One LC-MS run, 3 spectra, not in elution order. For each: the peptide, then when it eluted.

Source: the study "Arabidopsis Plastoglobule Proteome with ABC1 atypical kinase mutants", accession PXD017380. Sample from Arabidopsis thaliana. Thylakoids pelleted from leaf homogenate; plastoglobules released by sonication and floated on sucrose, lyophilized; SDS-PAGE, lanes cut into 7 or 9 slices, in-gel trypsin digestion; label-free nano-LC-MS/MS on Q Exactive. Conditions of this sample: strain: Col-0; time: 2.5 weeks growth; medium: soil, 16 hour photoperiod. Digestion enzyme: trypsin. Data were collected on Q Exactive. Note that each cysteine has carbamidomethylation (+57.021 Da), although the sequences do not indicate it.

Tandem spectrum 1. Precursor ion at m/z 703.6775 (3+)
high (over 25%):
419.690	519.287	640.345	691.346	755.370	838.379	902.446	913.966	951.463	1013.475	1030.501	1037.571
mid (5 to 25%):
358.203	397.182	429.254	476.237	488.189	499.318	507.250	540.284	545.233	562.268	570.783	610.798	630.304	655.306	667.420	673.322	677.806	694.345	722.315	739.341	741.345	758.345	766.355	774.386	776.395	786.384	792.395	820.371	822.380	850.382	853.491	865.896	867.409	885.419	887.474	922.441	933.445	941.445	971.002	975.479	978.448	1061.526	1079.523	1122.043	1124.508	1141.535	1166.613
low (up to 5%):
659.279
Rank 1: KTPNSYM[+15.9949]LQQFDNPANPK (0.99)
Fragment annotation: 397.182 int(NPAN), 419.690 b7^2, 429.254 y4, 476.237 b8^2, 570.783 y10-H2O^2, 640.345 y6, 691.346 b6, 755.370 y7, 774.386 b7-CH4SO, 820.371 b7-H2O, 838.379 b7, 867.409 b15-H2O^2, 885.419 y8-NH3, 902.446 y8, 933.445 b16^2, 951.463 b8, 1013.475 y9-NH3, 1030.501 y9, 1061.526 b9-H2O, 1079.523 b9, 1141.535 y10-NH3
Elution time: 30.0 minutes

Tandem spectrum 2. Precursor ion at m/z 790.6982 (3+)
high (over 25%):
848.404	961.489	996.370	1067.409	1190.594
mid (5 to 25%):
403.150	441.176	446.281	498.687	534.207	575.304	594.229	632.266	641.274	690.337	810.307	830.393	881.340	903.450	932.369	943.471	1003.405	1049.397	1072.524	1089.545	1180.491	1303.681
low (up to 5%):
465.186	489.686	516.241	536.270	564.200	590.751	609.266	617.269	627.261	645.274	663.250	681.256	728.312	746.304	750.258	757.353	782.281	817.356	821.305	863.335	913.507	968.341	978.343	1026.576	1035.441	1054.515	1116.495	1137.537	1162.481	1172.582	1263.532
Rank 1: VM[+15.9949]AM[+15.9949]ESEADALTQIGTDELEGK (0.99)
Fragment annotation: 403.150 int(SEAD), 465.186 b4, 536.270 y10-H2O^2, 575.304 y5, 594.229 b5, 663.250 b6-H2O, 681.256 b6, 690.337 y6, 746.304 b7-CH4SO, 810.307 b7, 830.393 y8-H2O, 848.404 y8, 863.335 b8-H2O, 881.340 b8, 932.369 b9-CH4SO, 943.471 y9-H2O, 961.489 y9, 996.370 b9, 1003.405 b10-CH4SO, 1049.397 b10-H2O, 1067.409 b10, 1072.524 y10-NH3, 1089.545 y10, 1116.495 b11-CH4SO, 1162.481 b11-H2O, 1172.582 y11-H2O, 1180.491 b11, 1190.594 y11, 1263.532 b12-H2O, 1303.681 y12
Elution time: 40.3 minutes

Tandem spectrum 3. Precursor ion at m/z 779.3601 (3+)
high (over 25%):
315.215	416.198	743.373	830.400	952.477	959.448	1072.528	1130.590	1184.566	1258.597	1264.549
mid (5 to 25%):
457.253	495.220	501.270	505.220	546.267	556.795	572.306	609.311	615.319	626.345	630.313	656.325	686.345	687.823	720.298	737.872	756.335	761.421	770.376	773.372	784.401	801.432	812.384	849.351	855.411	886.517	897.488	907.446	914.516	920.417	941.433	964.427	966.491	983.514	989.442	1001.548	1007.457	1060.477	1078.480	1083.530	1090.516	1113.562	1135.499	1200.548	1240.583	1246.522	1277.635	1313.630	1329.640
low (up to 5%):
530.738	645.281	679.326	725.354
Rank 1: MGINPIM[+15.9949]M[+15.9949]SAGELESGNAGEPAK (0.99)
Fragment annotation: 416.198 b4, 501.270 y5, 505.220 int(PIM[+15.9949]M[+15.9949]), 572.306 y6, 609.311 b6-NH3, 686.345 y7, 725.354 y8-H2O, 743.373 y8, 773.372 b7, 812.384 y9-H2O, 830.400 y9, 920.417 b8, 941.433 y10-H2O, 959.448 y10, 989.442 b9-H2O, 1060.477 b10-H2O, 1072.528 y11, 1078.480 b10, 1135.499 b11, 1200.548 b12-CH4SO, 1240.583 y13-H2O, 1246.522 b12-H2O, 1258.597 y13, 1264.549 b12, 1313.630 b13-CH4SO, 1329.640 y14
Elution time: 35.4 minutes